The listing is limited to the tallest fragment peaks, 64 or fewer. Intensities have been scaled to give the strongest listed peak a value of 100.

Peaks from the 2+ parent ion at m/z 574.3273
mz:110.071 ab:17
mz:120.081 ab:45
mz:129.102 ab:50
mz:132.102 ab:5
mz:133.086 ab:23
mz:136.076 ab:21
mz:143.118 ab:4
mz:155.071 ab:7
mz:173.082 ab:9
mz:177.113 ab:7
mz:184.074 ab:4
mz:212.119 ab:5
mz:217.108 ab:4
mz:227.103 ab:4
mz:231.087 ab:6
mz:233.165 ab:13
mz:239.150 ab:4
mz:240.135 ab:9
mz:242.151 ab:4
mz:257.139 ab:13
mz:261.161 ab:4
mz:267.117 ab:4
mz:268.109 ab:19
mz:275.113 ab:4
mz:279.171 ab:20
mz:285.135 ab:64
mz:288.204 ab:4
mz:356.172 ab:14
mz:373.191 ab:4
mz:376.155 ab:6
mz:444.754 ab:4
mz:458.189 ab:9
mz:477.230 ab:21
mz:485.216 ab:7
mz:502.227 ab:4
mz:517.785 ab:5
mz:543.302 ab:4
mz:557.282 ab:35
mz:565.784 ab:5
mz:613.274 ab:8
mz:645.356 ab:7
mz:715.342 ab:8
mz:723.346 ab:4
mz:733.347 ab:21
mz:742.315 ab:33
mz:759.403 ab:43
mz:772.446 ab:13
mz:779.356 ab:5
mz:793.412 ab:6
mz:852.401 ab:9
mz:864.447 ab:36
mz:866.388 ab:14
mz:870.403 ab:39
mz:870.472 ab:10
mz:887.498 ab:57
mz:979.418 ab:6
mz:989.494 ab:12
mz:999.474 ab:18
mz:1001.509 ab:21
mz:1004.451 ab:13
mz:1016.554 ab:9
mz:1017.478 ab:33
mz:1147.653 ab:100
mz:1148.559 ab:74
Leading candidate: FLKNEVERL
Conf.: 0.98
Modified residues: none
Formula: C52H86N14O15
Precursor mass error: +0.3 ppm
Share of listed intensity explained: 27%
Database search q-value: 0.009
Taxon: Homo sapiens
Precursor neutral mass: 1146.640 Da
Order not fixed by the main ion series: F1-L2, E5-E7
Peaks accounted for: 120.081 -> imm. F, 132.102 -> y1, 233.165 -> a2, 261.161 -> b2, 288.204 -> y2, 645.356 -> y5, 759.403 -> y6, 870.472 -> y7-NH3, 887.498 -> y7, 1016.554 -> b8, 1147.653 -> parent
Apparently also in the isolation window: FHAEQEKFL/2 at m/z 574.79, with 279.171 -> y2, 285.135 -> b2, 356.172 -> b3, 485.216 -> b4, 613.274 -> b5, 742.315 -> b6, 793.412 -> y6, 864.447 -> y7, 1001.509 -> y8, 1017.478 -> b8

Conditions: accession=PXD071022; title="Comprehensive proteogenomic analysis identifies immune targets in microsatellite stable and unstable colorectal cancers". The sample originates from Homo sapiens. Conditions of this sample: material: primary tumor tissue (colon); clinical group: colorectal adenocarcinoma; extract: HLA class I peptides (W6/32 immunoprecipitation). Note that the peptides were measured with no protease digestion. MS/MS acquired on Orbitrap Ascend.